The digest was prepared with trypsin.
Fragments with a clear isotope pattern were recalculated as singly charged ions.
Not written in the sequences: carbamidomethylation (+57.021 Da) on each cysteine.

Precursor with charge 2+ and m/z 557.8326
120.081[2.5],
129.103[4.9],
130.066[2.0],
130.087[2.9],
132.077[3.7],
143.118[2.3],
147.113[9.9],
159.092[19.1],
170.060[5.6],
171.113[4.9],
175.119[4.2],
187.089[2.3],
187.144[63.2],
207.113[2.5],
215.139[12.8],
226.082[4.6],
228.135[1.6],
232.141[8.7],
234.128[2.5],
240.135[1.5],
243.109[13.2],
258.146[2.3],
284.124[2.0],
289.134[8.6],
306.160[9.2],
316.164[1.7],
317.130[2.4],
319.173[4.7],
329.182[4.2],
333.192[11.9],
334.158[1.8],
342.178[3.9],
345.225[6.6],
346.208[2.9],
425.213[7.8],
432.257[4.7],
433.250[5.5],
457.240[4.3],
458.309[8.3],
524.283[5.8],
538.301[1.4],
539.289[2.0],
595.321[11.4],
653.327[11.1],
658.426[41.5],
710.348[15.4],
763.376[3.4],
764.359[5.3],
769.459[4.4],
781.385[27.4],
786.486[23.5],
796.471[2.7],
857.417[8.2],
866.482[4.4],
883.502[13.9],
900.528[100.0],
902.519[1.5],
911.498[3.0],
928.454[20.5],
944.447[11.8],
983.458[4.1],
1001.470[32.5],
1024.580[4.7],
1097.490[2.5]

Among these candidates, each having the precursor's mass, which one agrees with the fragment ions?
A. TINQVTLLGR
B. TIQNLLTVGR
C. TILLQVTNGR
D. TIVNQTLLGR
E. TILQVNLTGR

TINQVTLLGR, labeled A. Matched b and y ions stand at 10 for A, 7 for B, 4 for C, 6 for D and 5 for E.

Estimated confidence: very strong, 99%
What each peak is: 143.12 -> internal LG-CO, 171.11 -> internal LG, 175.12 -> y1, 187.14 -> a2, 215.14 -> b2, 228.14 -> internal IN, 232.14 -> y2, 243.11 -> internal NQ, 329.18 -> b3, 342.18 -> internal NQV, 345.23 -> y3, 457.24 -> b4, 458.31 -> y4, 538.30 -> b5-H2O, 539.29 -> b5-NH3, 658.43 -> y6, 769.46 -> y7-NH3, 786.49 -> y7, 883.50 -> y8-NH3, 900.53 -> y8